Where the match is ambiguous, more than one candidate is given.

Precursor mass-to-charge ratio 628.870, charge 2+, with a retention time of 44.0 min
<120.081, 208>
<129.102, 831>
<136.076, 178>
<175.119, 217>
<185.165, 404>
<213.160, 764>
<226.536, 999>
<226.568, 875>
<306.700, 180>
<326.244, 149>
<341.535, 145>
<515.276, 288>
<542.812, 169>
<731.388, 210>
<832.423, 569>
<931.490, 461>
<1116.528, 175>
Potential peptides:
1. VIIVTGGNTGIGR [0.90]
Modified residues: none
Chemical formula: C54H97N17O17
Intensity explained: 41%
Bond coverage: 5 of 12
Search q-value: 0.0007
Order not shown by the fragments: V1-I2, G6-G12
Matched peaks: y1 = 175.119 | a2 = 185.165 | b2 = 213.160 | b3 = 326.244 | y8 = 731.388 | y9 = 832.423 | y10 = 931.490

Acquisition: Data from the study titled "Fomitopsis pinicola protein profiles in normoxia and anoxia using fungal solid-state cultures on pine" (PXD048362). Species: Fomitopsis pinicola. Digest: trypsin. Spectra were acquired on Orbitrap Exploris 480.